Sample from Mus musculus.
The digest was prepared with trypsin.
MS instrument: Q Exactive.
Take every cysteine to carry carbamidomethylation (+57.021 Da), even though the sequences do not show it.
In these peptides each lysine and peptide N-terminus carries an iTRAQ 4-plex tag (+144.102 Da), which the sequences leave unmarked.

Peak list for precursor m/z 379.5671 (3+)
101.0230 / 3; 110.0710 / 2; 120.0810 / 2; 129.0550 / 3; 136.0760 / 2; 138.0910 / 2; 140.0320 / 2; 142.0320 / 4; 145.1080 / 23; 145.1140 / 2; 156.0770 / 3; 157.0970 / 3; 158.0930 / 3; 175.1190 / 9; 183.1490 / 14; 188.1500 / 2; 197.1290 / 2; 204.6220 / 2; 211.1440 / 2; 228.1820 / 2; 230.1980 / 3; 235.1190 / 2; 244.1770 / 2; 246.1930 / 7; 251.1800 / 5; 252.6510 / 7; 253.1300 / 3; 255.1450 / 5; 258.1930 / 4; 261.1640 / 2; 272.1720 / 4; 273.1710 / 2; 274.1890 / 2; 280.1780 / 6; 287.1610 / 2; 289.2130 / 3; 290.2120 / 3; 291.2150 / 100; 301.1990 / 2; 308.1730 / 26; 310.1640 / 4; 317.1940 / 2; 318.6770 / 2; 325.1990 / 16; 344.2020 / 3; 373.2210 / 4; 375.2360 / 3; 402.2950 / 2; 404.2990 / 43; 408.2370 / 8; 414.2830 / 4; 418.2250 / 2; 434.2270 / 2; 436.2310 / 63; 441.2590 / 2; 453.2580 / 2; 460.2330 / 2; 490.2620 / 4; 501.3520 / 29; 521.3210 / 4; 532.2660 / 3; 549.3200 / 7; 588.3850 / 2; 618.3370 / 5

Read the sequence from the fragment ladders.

A precursor at m/z 379.5671 with charge 3+ means a neutral mass of 1135.679 Da.

y ladder (C-terminus first), start = water + proton (19.018):
y1 291.2150: +272.1972 = K(+144.10)
y2 404.2990: +113.0840 = L/I
y3 501.3520: +97.0530 = P
y4 588.3850: +87.0330 = S
Subtract the last y ion from the whole peptide (MH+): 548.30 = an unassigned stretch

b series (read from the N-terminus; start 1.007, a proton):
b1 308.1730: +307.1657 = Y with the terminal +144.10
b2 436.2310: +128.0580 = Q
b3 549.3200: +113.0890 = L/I

The peptide comes out as YQISPIK, calculated mass 1135.684 Da. These steps cannot tell L from I.

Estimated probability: 0.99
Fragment annotation:
- Y immonium, 136.0760
- tag ion, 145.1080
- int(PI-CO), 183.1490
- int(PI), 211.1440
- y3++, 251.1800
- y1-NH3, 274.1890
- a1, 280.1780
- y1, 291.2150
- b1, 308.1730
- y2, 404.2990
- a2, 408.2370
- b2-H2O, 418.2250
- b2, 436.2310
- y3, 501.3520
- a3, 521.3210
- b3, 549.3200
- y4, 588.3850
- b4-H2O, 618.3370